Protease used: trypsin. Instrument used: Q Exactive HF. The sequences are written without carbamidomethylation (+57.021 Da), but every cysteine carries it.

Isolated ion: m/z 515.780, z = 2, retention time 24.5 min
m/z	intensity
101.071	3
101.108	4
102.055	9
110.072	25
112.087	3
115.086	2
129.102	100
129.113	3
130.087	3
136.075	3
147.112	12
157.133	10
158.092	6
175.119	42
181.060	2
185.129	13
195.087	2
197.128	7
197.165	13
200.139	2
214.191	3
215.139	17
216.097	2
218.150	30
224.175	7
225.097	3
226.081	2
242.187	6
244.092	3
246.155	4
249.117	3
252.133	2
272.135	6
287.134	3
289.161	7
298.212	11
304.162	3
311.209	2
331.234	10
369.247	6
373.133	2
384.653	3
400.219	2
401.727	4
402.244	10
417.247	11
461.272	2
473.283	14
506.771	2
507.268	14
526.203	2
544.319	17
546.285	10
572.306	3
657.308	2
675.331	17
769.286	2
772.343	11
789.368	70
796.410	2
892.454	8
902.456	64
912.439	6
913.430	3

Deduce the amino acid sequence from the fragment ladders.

The precursor appears at m/z 515.780 with charge 2+; its neutral mass is 1029.545 Da.

y series, read from the C-terminus, beginning at water plus a proton (19.018):
y1 175.119: +156.101 = R
y2 304.162: +129.043 = E
y3 417.247: +113.085 = L/I
y4 546.285: +129.038 = E
y5 675.331: +129.046 = E
y6 789.368: +114.037 = N
y7 902.456: +113.088 = L/I
Subtract the last y ion from the whole peptide (MH+): 128.10 = K

The matching peptide is KLNEEIER; 1029.545 Da is its calculated mass. The steps do not tell L from I, so the letters chosen there are not shown by the ladders.

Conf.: 99%
Ion assignments:
789.37 y6
902.46 y7
175.12 y1
675.33 y5
507.27 precursor-NH3++
417.25 y3
772.34 y6-NH3
546.29 y4
102.06 imm(E)
224.18 b2-H2O
158.09 y1-NH3
242.19 b2
101.11 a1
304.16 y2
129.11 imm(R)
244.09 int(NE)
287.13 y2-NH3
112.09 imm(R-NH3)
214.19 a2
506.77 precursor-H2O++
373.13 int(NEE)
216.10 int(NE-CO)
400.22 y3-NH3
226.08 int(NE-H2O)